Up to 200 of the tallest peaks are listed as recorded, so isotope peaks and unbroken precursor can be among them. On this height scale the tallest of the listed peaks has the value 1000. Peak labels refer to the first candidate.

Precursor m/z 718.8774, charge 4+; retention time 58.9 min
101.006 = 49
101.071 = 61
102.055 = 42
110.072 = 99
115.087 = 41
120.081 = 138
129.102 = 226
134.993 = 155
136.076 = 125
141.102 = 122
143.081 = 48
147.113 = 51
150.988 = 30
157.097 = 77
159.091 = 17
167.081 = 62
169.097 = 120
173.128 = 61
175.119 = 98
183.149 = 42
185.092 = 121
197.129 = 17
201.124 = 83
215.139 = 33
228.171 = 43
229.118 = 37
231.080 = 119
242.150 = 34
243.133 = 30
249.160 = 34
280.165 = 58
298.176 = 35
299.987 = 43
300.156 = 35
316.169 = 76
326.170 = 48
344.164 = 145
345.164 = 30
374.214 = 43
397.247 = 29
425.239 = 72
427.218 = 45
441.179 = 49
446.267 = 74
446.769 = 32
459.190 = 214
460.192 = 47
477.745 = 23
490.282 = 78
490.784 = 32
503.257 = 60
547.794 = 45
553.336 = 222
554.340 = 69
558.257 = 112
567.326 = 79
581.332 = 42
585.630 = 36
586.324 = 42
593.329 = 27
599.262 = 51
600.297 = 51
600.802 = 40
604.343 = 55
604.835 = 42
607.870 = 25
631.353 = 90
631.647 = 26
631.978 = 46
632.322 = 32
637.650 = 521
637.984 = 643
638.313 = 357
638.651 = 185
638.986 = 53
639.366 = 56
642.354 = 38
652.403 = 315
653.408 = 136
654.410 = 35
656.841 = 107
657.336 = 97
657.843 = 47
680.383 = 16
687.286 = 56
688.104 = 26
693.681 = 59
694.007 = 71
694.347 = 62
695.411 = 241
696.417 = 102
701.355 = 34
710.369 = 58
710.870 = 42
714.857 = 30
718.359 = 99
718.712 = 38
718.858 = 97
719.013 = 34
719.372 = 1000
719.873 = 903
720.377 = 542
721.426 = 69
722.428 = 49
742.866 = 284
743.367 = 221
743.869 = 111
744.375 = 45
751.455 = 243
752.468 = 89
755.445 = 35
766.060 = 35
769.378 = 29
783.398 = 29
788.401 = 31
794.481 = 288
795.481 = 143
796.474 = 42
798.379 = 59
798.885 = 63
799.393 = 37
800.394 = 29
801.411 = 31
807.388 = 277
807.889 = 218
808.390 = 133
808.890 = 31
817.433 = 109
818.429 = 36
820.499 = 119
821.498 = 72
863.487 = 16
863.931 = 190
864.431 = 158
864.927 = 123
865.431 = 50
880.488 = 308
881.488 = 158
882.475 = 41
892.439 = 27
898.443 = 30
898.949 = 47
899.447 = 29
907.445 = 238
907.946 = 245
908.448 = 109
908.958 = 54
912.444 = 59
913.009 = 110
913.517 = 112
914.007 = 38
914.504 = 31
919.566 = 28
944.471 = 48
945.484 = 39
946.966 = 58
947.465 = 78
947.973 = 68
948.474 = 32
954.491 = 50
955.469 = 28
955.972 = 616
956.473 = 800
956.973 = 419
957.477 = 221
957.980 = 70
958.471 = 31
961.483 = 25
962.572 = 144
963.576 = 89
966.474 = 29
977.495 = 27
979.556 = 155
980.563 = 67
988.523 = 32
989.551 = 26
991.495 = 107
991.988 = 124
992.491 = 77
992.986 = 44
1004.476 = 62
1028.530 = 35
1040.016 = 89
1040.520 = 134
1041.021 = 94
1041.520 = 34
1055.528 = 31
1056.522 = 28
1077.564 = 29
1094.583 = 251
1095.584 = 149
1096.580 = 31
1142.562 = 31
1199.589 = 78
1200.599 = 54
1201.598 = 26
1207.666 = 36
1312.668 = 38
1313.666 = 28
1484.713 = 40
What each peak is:
| m/z | ion |
|---|---|
| 175.119 | y1 +R |
| 374.214 | y3 +QA |
| 503.257 | y4 +E |
| 631.353 | y5 +K |
| 817.433 | y6 +W |
| 954.491 | y7 +H |
| 477.745 | y7^2 |
| 1055.528 | y8 +T |
| 1142.562 | y9 +S |
| 1199.589 | y10 +G |
| 600.297 | y10^2 |
| 1312.668 | y11 +L |
| 656.841 | y11^2 |
| 1484.713 | y13 +GD |
| 742.866 | y13^2 |
| 807.388 | y14^2 +E |
| 863.931 | y15^2 +L |
| 907.445 | y16^2 +S |
| 955.972 | y17^2 +P |
| 637.650 | y17^3 |
| 991.495 | y18^2 +A |
| 1040.016 | y19^2 +P |
| 693.681 | y19^3 |
| 143.081 | b1 +(carb)-V |
| 242.150 | b2 +V |
| 695.411 | b6 |
| 794.481 | b7 +V |
| 446.267 | b8^2 +P |
| 962.572 | b9 +A |
| 1028.530 | b20^2 |
| 798.379 | y14-H2O^2 |
| 898.443 | y16-H2O^2 |
| 946.966 | y17-H2O^2 |
| 947.465 | y17-NH3^2 |
| 115.087 | a1 |
| 141.102 | internal PA-CO |
| 157.097 | internal PS-CO |
| 167.081 | internal PS-H2O |
| 169.097 | internal PA |
| 173.128 | internal SL-CO |
| 185.092 | internal PS |
| 197.129 | internal VP |
| 201.124 | internal SL |
| 215.139 | internal LE-CO |
| 228.171 | internal VK |
| 229.118 | internal LD |
| 243.133 | internal LE |
| 280.165 | internal PSL-H2O |
| 298.176 | internal PSL |
| 300.156 | internal LEG |
| 326.170 | internal PLD |
| 425.239 | internal PLDV |
| 427.218 | internal PSLE |
| 593.329 | internal PLDVPA |
| 101.071 | immonium Q |
| 102.055 | immonium E |
| 110.072 | immonium H |
| 159.091 | immonium W |
| 446.769 | b8^2+i |
| 600.802 | y10^2+i |
| 637.984 | y17^3+i |
| 638.313 | y17^3+2i |
| 638.651 | y17^3+3i |
| 696.417 | b6+i |
| 743.367 | y13^2+i |
| 743.869 | y13^2+2i |
| 744.375 | y13^2+3i |
| 795.481 | b7+i |
| 798.885 | y14-H2O^2+i |
| 799.393 | y14-H2O^2+2i |
| 807.889 | y14^2+i |
| 808.390 | y14^2+2i |
| 808.890 | y14^2+3i |
| 864.431 | y15^2+i |
| 864.927 | y15^2+2i |
| 865.431 | y15^2+3i |
| 898.949 | y16-H2O^2+i |
| 899.447 | y16-H2O^2+2i |
| 907.946 | y16^2+i |
| 908.448 | y16^2+2i |
| 908.958 | y16^2+3i |
| 947.973 | y17-NH3^2+i |
| 948.474 | y17-NH3^2+2i |
| 956.473 | y17^2+i |
| 956.973 | y17^2+2i |
| 957.477 | y17^2+3i |
| 963.576 | b9+i |
| 991.988 | y18^2+i |
| 992.491 | y18^2+2i |
| 992.986 | y18^2+3i |
| 1040.520 | y19^2+i |
| 1041.021 | y19^2+2i |
| 1041.520 | y19^2+3i |
| 1056.522 | y8+i |
| 1200.599 | y10+i |
| 1201.598 | y10+2i |
| 1313.666 | y11+i |
Possible identities: {"(carb)-VVKPLDVPAPSLEGDLGSTHWKEQAR": 0.99}
Modified residues: carbamylation on the N-terminus
Formula: C127H202N36O40
Error: -2.6 ppm
Bonds covered: 20 of 25
Source protein: Synemin (SYNM, O15061)
Residues: 887-912
Protein's organism: Homo sapiens
Measured neutral mass: 2871.480 Da
Stretches of unproven order: K3-D6, G14-D15, Q24-A25

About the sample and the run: This one is from Homo sapiens. Experimental condition: run type: fraction series; material: ureter tissue; clinical group: healthy; extract: whole tissue protein extract, OFFGel isoelectric focusing prefractionation, tryptic digest; method: Q Exactive, 120 min reversed-phase gradient, DDA; fraction: OFFGel fraction 3. The proteins underwent trypsin digestion. Peptide fragmentation: HCD.